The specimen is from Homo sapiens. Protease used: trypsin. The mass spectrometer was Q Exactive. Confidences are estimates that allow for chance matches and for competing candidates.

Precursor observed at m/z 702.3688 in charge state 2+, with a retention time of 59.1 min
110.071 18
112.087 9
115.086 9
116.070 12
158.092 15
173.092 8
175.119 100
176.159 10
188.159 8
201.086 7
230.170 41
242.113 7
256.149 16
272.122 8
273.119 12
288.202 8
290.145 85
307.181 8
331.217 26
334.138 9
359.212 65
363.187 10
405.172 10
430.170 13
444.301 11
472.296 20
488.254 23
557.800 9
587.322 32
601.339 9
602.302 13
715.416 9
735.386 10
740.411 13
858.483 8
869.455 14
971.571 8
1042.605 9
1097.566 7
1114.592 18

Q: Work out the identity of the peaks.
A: [(175.119, "y1"), (290.145, "y2"), (405.172, "y3"), (359.212, "b1"), (488.254, "b2"), (601.339, "b3"), (1114.592, "b7"), (557.800, "b7++"), (158.092, "y1-NH3"), (273.119, "y2-NH3"), (740.411, "b4-NH3"), (869.455, "b5-NH3"), (1097.566, "b7-NH3"), (331.217, "a1"), (112.087, "imm R-NH3"), (230.170, "cleaved tag")]

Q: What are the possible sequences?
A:
* (+229.16)-EELRELN(+0.98)DR | 99%

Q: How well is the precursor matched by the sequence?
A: From the calculated m/z, 702.3700, an error of -1.8 ppm follows.